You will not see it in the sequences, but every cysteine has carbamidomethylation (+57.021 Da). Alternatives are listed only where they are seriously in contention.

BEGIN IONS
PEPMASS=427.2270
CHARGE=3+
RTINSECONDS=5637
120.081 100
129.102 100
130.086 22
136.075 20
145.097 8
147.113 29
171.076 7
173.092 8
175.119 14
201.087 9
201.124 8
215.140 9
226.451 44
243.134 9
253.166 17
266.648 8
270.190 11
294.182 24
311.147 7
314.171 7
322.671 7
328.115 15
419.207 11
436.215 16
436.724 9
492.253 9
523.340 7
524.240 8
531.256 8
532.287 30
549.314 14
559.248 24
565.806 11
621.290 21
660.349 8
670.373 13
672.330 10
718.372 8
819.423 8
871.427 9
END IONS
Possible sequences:
1. EIFATAKENEK (0.55)
Precursor neutral mass: 1278.659 Da
Fragment matches: 120.081 Imm-F, 129.102 y1-H2O, 130.086 y1-NH3, 147.113 y1, 215.140 a2, 243.134 b2, 436.724 b8-H2O++, 718.372 y6, 819.423 y7

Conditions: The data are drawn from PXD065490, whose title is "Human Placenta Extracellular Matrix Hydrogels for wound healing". This one is from Homo sapiens. Sample conditions: material: decellularized placental extracellular matrix. The proteins underwent trypsin digestion. Acquisition was done on Orbitrap Exploris 480.